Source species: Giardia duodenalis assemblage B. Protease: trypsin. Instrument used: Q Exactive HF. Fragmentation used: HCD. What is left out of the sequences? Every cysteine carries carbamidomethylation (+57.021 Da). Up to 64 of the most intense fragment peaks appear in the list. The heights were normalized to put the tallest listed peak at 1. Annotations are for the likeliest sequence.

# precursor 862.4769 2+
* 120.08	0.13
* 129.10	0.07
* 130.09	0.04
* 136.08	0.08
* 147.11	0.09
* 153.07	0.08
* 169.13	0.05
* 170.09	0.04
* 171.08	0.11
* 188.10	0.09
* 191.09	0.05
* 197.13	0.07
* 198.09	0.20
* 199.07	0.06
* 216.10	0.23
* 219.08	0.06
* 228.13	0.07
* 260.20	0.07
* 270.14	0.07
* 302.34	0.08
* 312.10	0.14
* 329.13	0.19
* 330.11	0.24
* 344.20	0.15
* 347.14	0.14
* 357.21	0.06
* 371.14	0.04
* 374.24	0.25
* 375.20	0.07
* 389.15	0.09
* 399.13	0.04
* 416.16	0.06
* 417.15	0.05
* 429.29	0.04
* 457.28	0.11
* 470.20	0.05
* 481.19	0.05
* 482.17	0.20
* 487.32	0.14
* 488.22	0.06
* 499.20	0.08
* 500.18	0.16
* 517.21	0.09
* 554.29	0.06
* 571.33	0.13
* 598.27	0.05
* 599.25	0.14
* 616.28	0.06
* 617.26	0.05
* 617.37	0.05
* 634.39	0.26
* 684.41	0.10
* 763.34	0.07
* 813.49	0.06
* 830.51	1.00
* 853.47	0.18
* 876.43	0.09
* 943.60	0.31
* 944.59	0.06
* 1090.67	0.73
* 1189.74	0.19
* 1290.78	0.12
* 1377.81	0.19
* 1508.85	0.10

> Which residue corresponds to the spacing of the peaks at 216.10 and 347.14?
Gap 131.04: methionine (M), residue mass 131.04.

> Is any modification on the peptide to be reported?
No, none.

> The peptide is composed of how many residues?
Its length is 15 residues.

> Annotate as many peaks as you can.
imm(F)	120.08
y(1)-H2O	129.10
y(1)-NH3	130.09
y(1)	147.11
internal PV-CO	169.13
a(2)	188.10
internal SM-CO	191.09
internal PV	197.13
b(2)-H2O	198.09
b(2)-NH3	199.07
b(2)	216.10
internal SM	219.08
internal LN	228.13
y(2)	260.20
b(3)-H2O	329.13
b(3)-NH3	330.11
internal PVF	344.20
b(3)	347.14
y(3)-NH3	357.21
y(3)	374.24
internal FLN	375.20
b(4)-H2O	416.16
b(4)-NH3	417.15
internal VFLP	457.28
y(4)	487.32
b(5)-H2O	517.21
internal PVFLN	571.33
b(6)-H2O	616.28
b(6)-NH3	617.26
y(5)-NH3	617.37
y(5)	634.39
internal PVFLNL	684.41
b(7)-H2O	763.34
y(7)-NH3	813.49
y(7)	830.51
precursor-H2O++	853.47
b(8)-H2O	876.43
y(8)	943.60
y(9)	1090.67
y(10)	1189.74
y(11)	1290.78
y(12)	1377.81
y(13)	1508.85

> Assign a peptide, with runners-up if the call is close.
QSMSTVFLPVFLNLK, 0.99

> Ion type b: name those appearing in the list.
b2 and b3.